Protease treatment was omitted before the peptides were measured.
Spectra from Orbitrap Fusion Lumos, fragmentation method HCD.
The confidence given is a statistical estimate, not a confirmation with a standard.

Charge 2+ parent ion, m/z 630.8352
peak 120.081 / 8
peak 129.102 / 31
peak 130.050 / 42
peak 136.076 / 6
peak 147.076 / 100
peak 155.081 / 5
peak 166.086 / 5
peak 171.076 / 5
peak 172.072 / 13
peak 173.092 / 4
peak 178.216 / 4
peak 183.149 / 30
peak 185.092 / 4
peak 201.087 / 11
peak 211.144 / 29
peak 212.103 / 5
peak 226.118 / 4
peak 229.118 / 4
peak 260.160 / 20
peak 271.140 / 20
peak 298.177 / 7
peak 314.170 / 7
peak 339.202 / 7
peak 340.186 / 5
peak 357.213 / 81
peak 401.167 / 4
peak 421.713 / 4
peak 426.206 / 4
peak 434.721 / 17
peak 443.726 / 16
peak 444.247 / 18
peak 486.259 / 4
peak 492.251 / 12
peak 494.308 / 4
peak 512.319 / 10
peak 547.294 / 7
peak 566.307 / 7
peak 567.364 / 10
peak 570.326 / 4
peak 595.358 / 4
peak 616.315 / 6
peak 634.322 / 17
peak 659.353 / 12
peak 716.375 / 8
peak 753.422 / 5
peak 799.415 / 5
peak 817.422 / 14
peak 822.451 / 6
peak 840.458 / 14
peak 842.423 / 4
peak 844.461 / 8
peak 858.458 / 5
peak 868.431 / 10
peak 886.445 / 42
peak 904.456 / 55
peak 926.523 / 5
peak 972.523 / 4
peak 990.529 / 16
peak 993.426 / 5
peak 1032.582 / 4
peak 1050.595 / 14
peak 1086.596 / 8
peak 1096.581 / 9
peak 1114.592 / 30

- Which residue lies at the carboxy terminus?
  Glutamine, i.e. Q.

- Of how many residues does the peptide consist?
  Residue count: 12.

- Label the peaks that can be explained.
  130.050 (y1-NH3), 147.076 (y1), 172.072 (b2), 183.149 (int(PL-CO)), 185.092 (int(SP)), 211.144 (int(PL)), 260.160 (y2), 271.140 (b3), 298.177 (int(SPL)), 339.202 (y3-H2O), 340.186 (y3-NH3), 357.213 (y3), 443.726 (b9-H2O²⁺), 444.247 (y4), 492.251 (b10-H2O²⁺), 494.308 (b5-H2O), 512.319 (b5), 595.358 (b6-CH4SO), 659.353 (b6), 716.375 (b7), 753.422 (b8-CH4SO), 799.415 (b8-H2O), 817.422 (b8), 840.458 (b9-CH4SO), 886.445 (b9-H2O), 904.456 (b9), 972.523 (y9-H2O), 990.529 (y9), 1050.595 (b11-CH4SO), 1086.596 (a11), 1096.581 (b11-H2O), 1114.592 (b11)

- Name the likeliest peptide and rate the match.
  NGVKIM[Oxidation]GTSPLQ
Confidence: 99%

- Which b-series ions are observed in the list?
  b2, b3, b5, b6, b7, b8, b9 and b11.

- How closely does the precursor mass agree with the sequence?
  +1.2 ppm, based on a calculated m/z of 630.8345.

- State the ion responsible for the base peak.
  Ion: y1. m/z: 147.076. Corresponds to the last residue (Q), charge 1+.